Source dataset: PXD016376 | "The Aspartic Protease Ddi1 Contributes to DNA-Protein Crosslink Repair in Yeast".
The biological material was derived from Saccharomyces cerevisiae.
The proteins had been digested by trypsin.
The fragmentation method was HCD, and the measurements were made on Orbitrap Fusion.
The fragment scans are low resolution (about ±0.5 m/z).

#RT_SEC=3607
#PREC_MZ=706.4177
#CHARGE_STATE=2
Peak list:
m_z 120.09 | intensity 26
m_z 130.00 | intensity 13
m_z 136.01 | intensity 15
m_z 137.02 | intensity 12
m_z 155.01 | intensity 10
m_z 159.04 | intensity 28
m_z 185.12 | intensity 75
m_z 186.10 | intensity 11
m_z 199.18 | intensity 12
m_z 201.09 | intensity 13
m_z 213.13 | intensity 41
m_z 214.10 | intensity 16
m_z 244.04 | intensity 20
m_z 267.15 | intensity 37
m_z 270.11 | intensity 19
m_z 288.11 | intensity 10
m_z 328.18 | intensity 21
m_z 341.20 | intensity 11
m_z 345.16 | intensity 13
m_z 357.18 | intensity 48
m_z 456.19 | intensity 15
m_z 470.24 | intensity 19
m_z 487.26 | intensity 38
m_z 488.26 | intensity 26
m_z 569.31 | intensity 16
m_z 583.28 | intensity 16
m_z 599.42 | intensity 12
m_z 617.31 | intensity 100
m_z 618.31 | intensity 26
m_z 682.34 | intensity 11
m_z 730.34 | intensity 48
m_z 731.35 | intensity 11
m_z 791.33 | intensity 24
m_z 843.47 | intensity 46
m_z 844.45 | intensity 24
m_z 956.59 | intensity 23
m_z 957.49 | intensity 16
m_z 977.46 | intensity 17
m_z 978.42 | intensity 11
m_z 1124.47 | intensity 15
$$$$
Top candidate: VLDQLLLPYTTK[Label:13C(6)15N(2)], probability 99%
Mods: a heavy SILAC label on K12
Elemental formula: C60[13C]6H110N12[15N]2O19
Calculated monoisotopic mass: 1410.8214 Da
Backbone bonds with an ion: 8 of 11
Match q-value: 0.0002
Precursor neutral mass: 1410.821 Da
Explained peaks: 155.01 (y1 +K[Label:13C(6)15N(2)]) | 357.18 (y3 +TT) | 617.31 (y5 +PY) | 730.34 (y6 +L) | 843.47 (y7 +L) | 956.59 (y8 +L) | 213.13 (b2 +VL) | 328.18 (b3 +D) | 456.19 (b4 +Q) | 569.31 (b5 +L) | 682.34 (b6 +L) | 185.12 (a2) | 136.01 (imm(Y)) | 618.31 (y5 13C) | 731.35 (y6 13C) | 844.45 (y7 13C) | 957.49 (y8 13C)